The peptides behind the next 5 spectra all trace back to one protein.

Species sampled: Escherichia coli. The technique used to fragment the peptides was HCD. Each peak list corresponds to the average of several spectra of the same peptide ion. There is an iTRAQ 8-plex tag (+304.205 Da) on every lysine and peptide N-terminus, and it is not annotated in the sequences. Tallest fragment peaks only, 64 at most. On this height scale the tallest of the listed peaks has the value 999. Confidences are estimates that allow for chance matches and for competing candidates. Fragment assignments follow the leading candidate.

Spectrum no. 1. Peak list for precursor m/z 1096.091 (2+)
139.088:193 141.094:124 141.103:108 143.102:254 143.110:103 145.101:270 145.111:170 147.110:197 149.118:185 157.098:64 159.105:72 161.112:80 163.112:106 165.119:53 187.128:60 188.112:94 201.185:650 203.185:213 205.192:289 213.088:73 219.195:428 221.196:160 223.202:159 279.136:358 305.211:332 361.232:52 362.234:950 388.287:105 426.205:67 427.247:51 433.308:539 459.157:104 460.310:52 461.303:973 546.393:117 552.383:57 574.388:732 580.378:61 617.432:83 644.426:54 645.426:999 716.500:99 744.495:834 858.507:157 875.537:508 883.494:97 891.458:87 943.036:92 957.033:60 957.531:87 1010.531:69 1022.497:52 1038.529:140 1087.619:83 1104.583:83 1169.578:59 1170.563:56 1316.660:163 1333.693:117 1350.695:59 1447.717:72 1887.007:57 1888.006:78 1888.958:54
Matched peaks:
mz,ion
279.136,y2
426.205,y3
858.507,y4
1104.583,y6
1316.660,y8
1447.717,y9
362.234,b1
461.303,b2
574.388,b3
645.426,b4
744.495,b5
875.537,b6
1087.619,b8
1333.693,b10
883.494,b11++
957.033,b12++
433.308,a2
546.393,a3
617.432,a4
716.500,a5
213.088,int. PD
459.157,int. PDMD
552.383,int. KF-CO
580.378,int. KF
891.458,int. PDMDK
1038.529,int. PDMDKF
305.211,tag ion
957.531,b12++ isotope
What it could be:
1. GVLAVMPDMDKFPY - 99%

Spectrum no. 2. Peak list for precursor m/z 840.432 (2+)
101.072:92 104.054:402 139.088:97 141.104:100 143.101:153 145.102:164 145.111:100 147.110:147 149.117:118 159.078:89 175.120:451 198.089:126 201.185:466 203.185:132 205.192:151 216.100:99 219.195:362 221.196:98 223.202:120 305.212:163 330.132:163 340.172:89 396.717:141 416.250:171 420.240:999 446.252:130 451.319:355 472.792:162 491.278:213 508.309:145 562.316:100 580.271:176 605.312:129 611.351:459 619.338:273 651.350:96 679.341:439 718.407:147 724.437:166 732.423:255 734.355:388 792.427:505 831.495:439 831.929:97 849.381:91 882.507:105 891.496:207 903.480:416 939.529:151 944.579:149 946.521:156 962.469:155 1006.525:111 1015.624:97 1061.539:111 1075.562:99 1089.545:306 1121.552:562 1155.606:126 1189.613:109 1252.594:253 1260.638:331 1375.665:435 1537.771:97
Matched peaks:
mz,ion
175.120,y1
605.312,y5
734.355,y6
849.381,y7
962.469,y8
1061.539,y9
1260.638,y11
420.240,b1
491.278,b2
619.338,b3
718.407,b4
831.495,b5
946.521,b6
1075.562,b7
831.929,parent-NH3++
101.072,Q immonium
104.054,M immonium
305.212,tag ion
What it could be:
1. DAQVLDELMGER - 99%

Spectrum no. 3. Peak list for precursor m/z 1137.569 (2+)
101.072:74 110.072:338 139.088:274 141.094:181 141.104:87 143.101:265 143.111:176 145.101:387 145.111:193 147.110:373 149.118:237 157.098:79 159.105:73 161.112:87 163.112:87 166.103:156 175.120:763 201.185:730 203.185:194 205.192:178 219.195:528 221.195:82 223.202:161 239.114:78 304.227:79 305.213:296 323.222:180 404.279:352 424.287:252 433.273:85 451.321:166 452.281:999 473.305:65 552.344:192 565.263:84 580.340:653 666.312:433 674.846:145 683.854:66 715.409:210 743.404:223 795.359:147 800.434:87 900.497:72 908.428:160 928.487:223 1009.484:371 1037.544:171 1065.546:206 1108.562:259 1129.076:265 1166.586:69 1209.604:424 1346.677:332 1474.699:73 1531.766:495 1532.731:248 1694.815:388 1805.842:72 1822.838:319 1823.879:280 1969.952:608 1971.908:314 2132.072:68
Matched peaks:
mz,ion
175.120,y1
565.263,y5
666.312,y6
795.359,y7
908.428,y8
1009.484,y9
1108.562,y10
1209.604,y11
1346.677,y12
1474.699,y13
1531.766,y14
1694.815,y15
1822.838,y16
452.281,b1
580.340,b2
743.404,b3
800.434,b4
928.487,b5
1065.546,b6
1166.586,b7
683.854,b9++
1805.842,y16-NH3
674.846,b9-H2O++
424.287,a1
552.344,a2
715.409,a3
900.497,a5
1037.544,a6
1129.076,parent-NH3++
239.114,int. HT
101.072,Q immonium
110.072,H immonium
305.213,tag ion
What it could be:
1. FQYGQHTVTLETGMMAR - 99%

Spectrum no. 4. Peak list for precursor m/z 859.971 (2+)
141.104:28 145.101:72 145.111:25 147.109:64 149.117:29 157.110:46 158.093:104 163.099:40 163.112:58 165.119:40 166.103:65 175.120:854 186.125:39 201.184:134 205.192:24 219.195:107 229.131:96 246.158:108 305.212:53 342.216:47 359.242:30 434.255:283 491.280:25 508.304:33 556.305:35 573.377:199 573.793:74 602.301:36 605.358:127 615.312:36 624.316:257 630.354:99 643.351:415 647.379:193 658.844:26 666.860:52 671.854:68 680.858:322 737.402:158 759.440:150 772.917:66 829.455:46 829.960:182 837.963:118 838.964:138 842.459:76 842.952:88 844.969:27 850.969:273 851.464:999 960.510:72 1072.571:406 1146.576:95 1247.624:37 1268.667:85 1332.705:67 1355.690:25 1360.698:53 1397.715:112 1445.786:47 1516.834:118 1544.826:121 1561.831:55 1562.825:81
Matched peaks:
mz,ion
175.120,y1
246.158,y2
359.242,y3
573.377,y5
759.440,y7
1072.571,y10
643.351,y12++
434.255,b1
491.280,b2
647.379,b3
960.510,b6
1146.576,b8
573.793,b8++
1247.624,b9
624.316,b9++
1360.698,b10
680.858,b10++
737.402,b11++
1544.826,b12
772.917,b12++
157.110,y1-H2O
158.093,y1-NH3
229.131,y2-NH3
342.216,y3-NH3
1268.667,y12-NH3
630.354,b3-NH3
615.312,b9-H2O++
671.854,b10-H2O++
1332.705,a10
1516.834,a12
850.969,parent-H2O++
851.464,parent-NH3++
305.212,tag ion
What it could be:
1. EGRPSEGETLIAR - 99%

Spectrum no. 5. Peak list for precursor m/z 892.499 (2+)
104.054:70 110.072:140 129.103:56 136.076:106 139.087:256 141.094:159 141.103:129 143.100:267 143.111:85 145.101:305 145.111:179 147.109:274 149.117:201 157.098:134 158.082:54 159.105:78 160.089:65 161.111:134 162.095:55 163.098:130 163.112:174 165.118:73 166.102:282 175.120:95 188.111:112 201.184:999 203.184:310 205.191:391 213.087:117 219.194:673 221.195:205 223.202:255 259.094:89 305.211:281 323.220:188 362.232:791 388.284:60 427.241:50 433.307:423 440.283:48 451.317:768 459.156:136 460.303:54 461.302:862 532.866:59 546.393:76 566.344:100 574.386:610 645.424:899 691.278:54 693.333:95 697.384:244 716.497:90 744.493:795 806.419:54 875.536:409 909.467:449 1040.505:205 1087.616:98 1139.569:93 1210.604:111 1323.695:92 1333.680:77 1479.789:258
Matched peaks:
mz,ion
451.317,y1
566.344,y2
697.384,y3
909.467,y5
1040.505,y6
1139.569,y7
1210.604,y8
1323.695,y9
362.232,b1
461.302,b2
574.386,b3
645.424,b4
744.493,b5
875.536,b6
1087.616,b8
1333.680,b10
433.307,a2
546.393,a3
716.497,a5
213.087,int. PD
459.156,int. PDMD
104.054,M immonium
305.211,tag ion
What it could be:
1. GVLAVMPDMDK - 99%

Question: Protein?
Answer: Polyribonucleotide nucleotidyltransferase (pnp, P05055).

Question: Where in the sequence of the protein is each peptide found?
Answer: FQYGQHTVTLETGMMAR (9-25), EGRPSEGETLIAR (81-93), DAQVLDELMGER (361-372), GVLAVMPDMDK (410-420), GVLAVMPDMDKFPY (410-423).

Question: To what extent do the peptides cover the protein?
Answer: The coverage comes to 56 of 711 residues, or 8%.